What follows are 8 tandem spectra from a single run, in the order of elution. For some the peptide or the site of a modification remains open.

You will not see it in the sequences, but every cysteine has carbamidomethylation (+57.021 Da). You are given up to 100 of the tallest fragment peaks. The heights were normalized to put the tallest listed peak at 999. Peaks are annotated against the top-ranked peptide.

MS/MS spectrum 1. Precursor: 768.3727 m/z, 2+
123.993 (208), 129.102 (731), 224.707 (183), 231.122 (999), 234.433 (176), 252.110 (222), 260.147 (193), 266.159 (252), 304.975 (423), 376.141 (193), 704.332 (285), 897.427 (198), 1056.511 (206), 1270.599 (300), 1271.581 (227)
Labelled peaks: 897.427 y8 | 1270.599 y12 | 704.332 y13^2+ | 266.159 b2 | 129.102 y1-H2O
Proposed peptide: KHNTGTDFSNSSIK
Chance of being right: 60%
Neutral mass: 1534.731 Da

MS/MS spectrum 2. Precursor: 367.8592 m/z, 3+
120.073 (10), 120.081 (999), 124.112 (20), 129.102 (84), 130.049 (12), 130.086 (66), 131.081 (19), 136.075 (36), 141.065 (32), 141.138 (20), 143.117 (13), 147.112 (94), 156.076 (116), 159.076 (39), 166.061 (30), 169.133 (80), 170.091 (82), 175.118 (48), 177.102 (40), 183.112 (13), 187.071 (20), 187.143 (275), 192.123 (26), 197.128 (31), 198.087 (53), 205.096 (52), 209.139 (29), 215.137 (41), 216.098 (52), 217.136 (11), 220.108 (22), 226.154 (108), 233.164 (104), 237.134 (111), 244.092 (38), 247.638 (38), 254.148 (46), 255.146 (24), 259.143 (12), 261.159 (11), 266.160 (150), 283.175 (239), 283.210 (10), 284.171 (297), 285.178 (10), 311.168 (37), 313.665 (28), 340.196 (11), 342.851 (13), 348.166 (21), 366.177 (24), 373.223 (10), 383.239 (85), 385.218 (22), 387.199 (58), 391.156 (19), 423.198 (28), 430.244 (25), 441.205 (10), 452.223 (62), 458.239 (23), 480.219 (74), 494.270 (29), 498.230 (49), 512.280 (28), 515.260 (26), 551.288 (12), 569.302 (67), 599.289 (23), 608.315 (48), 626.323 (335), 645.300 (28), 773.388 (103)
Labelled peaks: 147.112 y1 | 284.171 y2 | 383.239 y3 | 192.123 y3^2+ | 512.280 y4 | 569.302 y5 | 626.323 y6 | 313.665 y6^2+ | 773.388 y7 | 387.199 y7^2+ | 216.098 b3 | 129.102 y1-H2O | 130.086 y1-NH3 | 266.160 y2-H2O | 494.270 y4-H2O | 247.638 y4-H2O^2+ | 551.288 y5-H2O | 608.315 y6-H2O | 198.087 b3-H2O | 311.168 b4-H2O | 458.239 b5-H2O | 515.260 b6-H2O | 131.081 internal GT-CO | 141.065 internal GT-H2O | 159.076 internal GT | 177.102 internal FG-CO | 187.071 internal GE | 187.143 internal TL-CO | 197.128 internal TL-H2O | 205.096 internal FG | 209.139 internal VH-CO | 215.137 internal TL | 233.164 internal LF-CO | 237.134 internal VH | 244.092 internal GGE | 261.159 internal LF | 348.166 internal EVH-H2O | 366.177 internal EVH | 423.198 internal GEVH | 120.081 Imm-F
Proposed peptide: GGTLFGGEVHK
Chance of being right: 99%
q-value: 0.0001
Neutral mass: 1100.556 Da

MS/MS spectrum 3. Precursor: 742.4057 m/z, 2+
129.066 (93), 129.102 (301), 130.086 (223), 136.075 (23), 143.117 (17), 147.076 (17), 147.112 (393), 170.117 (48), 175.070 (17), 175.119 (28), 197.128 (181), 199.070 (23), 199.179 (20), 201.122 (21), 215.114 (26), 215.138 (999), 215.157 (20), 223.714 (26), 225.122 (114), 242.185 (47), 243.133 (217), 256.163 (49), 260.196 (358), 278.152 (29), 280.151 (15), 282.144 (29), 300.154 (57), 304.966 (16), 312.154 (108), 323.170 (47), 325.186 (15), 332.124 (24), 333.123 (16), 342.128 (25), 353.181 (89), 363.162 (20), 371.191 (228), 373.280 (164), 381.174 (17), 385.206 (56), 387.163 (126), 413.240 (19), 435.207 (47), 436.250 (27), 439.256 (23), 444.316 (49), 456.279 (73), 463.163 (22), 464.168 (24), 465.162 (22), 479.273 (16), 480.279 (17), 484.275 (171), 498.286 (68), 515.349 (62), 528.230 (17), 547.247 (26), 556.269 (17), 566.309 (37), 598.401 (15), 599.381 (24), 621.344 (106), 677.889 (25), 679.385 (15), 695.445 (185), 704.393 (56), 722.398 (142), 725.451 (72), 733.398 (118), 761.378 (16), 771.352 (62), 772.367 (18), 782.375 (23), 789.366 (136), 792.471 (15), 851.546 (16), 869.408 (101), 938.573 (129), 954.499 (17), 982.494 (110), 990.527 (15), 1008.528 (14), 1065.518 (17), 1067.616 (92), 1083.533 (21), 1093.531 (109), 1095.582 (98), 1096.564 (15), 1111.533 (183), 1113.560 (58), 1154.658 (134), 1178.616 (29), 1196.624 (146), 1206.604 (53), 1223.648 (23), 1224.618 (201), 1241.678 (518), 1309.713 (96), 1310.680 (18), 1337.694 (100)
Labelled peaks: 147.112 y1 | 260.196 y2 | 373.280 y3 | 695.445 y6 | 851.546 y7 | 938.573 y8 | 1067.616 y9 | 1154.658 y10 | 1241.678 y11 | 621.344 y11^2+ | 677.889 y12^2+ | 243.133 b2 | 789.366 b7 | 1111.533 b10 | 556.269 b10^2+ | 1224.618 b11 | 1337.694 b12 | 129.102 y1-H2O | 130.086 y1-NH3 | 242.185 y2-H2O | 225.122 b2-H2O | 312.154 b3-H2O | 528.230 b5-H2O | 435.207 b8-NH3^2+ | 1093.531 b10-H2O | 1206.604 b11-H2O | 215.138 a2 | 761.378 a7 | 1083.533 a10 | 1196.624 a11 | 1309.713 a12 | 733.398 p-H2O^2+ | 147.076 internal SS-CO | 175.070 internal SS | 201.122 internal IS | 323.170 internal PPQ | 479.273 internal RPPQ
Proposed peptide: EISSESRPPQILK
Chance of being right: 99%
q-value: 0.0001
Neutral mass: 1482.797 Da

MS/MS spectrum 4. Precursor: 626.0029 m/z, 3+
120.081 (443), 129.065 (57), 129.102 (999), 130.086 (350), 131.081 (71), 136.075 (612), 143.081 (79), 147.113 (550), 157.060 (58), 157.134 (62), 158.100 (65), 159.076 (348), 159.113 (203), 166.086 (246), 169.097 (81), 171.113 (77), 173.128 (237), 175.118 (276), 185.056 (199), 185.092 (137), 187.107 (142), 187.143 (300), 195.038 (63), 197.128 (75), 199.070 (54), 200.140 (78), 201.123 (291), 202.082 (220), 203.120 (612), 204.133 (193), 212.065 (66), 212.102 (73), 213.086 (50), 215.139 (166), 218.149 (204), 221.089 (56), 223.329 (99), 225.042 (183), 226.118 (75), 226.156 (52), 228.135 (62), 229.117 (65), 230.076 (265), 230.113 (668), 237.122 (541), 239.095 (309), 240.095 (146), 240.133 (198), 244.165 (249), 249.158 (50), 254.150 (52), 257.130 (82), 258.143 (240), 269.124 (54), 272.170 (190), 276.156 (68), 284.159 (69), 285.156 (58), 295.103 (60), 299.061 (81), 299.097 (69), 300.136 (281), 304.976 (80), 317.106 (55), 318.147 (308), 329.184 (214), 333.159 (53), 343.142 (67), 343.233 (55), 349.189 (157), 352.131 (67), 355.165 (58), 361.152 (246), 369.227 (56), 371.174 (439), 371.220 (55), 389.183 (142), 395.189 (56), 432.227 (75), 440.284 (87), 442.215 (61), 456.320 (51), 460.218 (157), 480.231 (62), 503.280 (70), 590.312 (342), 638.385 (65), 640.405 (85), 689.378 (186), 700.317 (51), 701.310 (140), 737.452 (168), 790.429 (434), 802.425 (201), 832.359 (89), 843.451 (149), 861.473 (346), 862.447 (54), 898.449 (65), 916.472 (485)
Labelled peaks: 147.113 y1 | 276.156 y2 | 503.280 y4 | 590.312 y5 | 689.378 y6 | 790.429 y7 | 861.473 y8 | 343.233 b3 | 456.320 b4 | 802.425 b8 | 916.472 b9 | 129.102 y1-H2O | 130.086 y1-NH3 | 258.143 y2-H2O | 843.451 y8-H2O | 898.449 b9-H2O | 285.156 internal NVA
Proposed peptide: KTLLGSSDNVATVSNIEK
Chance of being right: 99%
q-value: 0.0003
Neutral mass: 1874.987 Da
Likely also present: DNSTMGYMMAK (2+), giving 218.149 y2 | 230.076 b2 | 317.106 b3 | 349.189 y3 | 480.231 y4 | 700.317 y6

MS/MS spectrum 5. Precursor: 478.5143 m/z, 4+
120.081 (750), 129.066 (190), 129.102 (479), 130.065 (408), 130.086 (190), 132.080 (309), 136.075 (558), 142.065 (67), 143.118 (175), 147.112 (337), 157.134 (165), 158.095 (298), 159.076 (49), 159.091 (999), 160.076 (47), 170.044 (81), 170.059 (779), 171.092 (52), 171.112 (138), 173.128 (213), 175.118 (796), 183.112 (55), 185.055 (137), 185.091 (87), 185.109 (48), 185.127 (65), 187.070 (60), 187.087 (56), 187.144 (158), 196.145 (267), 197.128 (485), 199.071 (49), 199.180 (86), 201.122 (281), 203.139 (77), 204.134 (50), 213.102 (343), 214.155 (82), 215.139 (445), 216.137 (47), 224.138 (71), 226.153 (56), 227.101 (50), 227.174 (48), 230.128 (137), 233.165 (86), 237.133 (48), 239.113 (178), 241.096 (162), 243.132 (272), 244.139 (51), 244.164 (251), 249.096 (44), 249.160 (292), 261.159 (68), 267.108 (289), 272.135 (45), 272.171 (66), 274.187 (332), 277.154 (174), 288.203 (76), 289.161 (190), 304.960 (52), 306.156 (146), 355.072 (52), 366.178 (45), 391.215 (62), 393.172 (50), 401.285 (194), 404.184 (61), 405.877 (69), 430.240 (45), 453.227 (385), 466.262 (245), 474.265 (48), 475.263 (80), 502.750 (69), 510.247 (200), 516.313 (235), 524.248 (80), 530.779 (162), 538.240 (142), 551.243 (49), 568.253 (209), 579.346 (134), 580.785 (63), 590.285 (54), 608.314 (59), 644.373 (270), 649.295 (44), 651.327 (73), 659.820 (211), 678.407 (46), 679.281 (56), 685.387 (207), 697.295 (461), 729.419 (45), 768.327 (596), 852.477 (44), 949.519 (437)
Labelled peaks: 175.118 y1 | 288.203 y2 | 401.285 y3 | 516.313 y4 | 644.373 y5 | 391.215 y6^2+ | 949.519 y8 | 475.263 y8^2+ | 608.314 y10^2+ | 405.877 y10^3+ | 158.095 y1-NH3 | 530.779 y9-H2O^2+ | 224.138 b2-H2O | 466.262 b4-H2O | 579.346 b5-H2O | 214.155 a2 | 474.265 p-NH3^4+
Proposed peptide: QILEIVHEPAHQDILR
Chance of being right: 99%
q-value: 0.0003
Neutral mass: 1910.028 Da

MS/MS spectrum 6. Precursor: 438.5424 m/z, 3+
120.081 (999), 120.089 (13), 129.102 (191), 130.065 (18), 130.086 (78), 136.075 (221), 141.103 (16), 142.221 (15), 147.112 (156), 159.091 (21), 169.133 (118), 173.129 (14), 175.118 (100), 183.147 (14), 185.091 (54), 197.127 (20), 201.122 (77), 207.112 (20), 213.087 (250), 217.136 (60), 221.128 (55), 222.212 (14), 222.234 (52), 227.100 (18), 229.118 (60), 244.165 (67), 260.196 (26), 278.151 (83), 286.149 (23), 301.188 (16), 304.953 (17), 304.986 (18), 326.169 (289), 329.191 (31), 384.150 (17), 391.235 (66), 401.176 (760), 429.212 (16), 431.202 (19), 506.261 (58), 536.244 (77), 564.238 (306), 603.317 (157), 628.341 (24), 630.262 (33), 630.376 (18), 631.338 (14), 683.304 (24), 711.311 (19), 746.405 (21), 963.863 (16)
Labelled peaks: 147.112 y1 | 278.151 y2 | 391.235 y3 | 506.261 y4 | 603.317 y5 | 286.149 b2 | 401.176 b3 | 564.238 b4 | 711.311 b5 | 129.102 y1-H2O | 130.086 y1-NH3 | 384.150 b3-NH3 | 536.244 a4 | 185.091 internal PD-CO | 201.122 internal DL-CO | 213.087 internal PD | 229.118 internal DL | 326.169 internal PDL | 120.081 Imm-F | 136.075 Imm-Y
Proposed peptide: REDYFPDLMK
Chance of being right: 99%
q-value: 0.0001
Neutral mass: 1312.605 Da

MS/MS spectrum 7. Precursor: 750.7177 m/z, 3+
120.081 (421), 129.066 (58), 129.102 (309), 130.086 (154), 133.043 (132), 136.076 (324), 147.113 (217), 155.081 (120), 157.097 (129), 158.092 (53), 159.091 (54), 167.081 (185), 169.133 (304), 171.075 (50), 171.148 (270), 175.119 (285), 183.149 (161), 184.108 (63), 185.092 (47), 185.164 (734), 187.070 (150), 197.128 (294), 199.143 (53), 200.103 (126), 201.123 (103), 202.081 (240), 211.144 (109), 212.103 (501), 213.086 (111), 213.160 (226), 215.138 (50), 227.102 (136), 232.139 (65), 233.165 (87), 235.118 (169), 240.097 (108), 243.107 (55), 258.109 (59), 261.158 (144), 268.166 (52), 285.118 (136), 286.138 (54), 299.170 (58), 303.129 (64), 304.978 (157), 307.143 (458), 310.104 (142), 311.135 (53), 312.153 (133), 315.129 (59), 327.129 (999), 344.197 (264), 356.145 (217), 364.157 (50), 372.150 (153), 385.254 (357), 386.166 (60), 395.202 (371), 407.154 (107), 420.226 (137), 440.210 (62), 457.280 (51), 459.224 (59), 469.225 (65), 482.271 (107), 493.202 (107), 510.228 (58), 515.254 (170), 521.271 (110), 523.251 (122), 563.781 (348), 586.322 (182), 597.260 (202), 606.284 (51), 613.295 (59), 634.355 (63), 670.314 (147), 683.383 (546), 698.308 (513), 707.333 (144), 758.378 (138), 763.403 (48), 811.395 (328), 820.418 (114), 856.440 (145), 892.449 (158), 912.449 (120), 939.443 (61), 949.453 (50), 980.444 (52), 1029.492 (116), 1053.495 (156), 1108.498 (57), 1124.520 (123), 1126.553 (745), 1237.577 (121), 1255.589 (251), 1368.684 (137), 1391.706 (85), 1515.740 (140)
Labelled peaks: 147.113 y1 | 307.143 y2 | 420.226 y3 | 521.271 y4 | 634.355 y5 | 763.403 y6 | 892.449 y7 | 1029.492 y8 | 515.254 y8^2+ | 1126.553 y9 | 563.781 y9^2+ | 1255.589 y10 | 1368.684 y11 | 1515.740 y12 | 758.378 y12^2+ | 856.440 y14^2+ | 213.160 b2 | 129.102 y1-H2O | 130.086 y1-NH3 | 1237.577 y10-H2O | 185.164 a2 | 312.153 internal DPV | 327.129 internal PND | 344.197 internal PVF | 440.210 internal LPND | 457.280 internal PVFL | 459.224 internal DPVF | 493.202 internal EPHE | 523.251 internal PNDPV | 586.322 internal PVFLE | 606.284 internal PHEEL | 670.314 internal PNDPVF | 707.333 internal PHEELT | 120.081 Imm-F | 133.043 Imm-C(cam)
Proposed peptide: VLPNDPVFLEPHEELTLCK
Chance of being right: 99%
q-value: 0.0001
Neutral mass: 2249.131 Da
Likely also present: SNTSPEELGPLANQLTSDYGR (3+), giving 175.119 y1 | 202.081 b2 | 232.139 y2 | 303.129 b3 | 395.202 y3 | 510.228 y4 | 597.260 y5 | 698.308 y6 | 811.395 y7 | 1053.495 y9

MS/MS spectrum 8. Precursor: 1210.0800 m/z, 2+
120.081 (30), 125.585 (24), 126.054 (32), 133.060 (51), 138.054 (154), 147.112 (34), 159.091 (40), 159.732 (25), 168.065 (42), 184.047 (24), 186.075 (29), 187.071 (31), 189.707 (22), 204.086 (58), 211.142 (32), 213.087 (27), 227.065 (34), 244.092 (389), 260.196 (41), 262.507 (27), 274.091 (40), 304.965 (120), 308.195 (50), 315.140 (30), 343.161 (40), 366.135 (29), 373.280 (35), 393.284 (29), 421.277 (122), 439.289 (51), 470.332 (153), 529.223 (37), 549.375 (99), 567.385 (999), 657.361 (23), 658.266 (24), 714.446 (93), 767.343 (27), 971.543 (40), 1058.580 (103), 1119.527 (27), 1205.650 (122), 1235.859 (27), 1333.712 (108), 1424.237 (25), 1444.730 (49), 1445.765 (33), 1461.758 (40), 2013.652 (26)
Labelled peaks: 147.112 y1 | 260.196 y2 | 373.280 y3 | 470.332 y4 | 567.385 y5 | 714.446 y6 | 1058.580 y9 | 1205.650 y10 | 1333.712 y11 | 1461.758 y12 | 244.092 b2 | 343.161 b3 | 529.223 b5 | 658.266 b6 | 1444.730 y12-NH3 | 227.065 b2-NH3 | 187.071 internal GE | 211.142 internal PL | 308.195 internal PPL | 421.277 internal PPLL | 120.081 Imm-F | 159.091 Imm-W
Proposed peptide: DQVGEENWQQFSEQFPPLLK
Chance of being right: 99%
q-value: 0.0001
Neutral mass: 2418.145 Da

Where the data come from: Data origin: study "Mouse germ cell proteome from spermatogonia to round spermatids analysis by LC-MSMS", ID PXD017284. Organism(s): Mus musculus. Sample details: material: male germ cells; fraction: fraction 2. The proteins underwent trypsin digestion. Mass spectrometer: Q Exactive HF. Fragmentation method: HCD.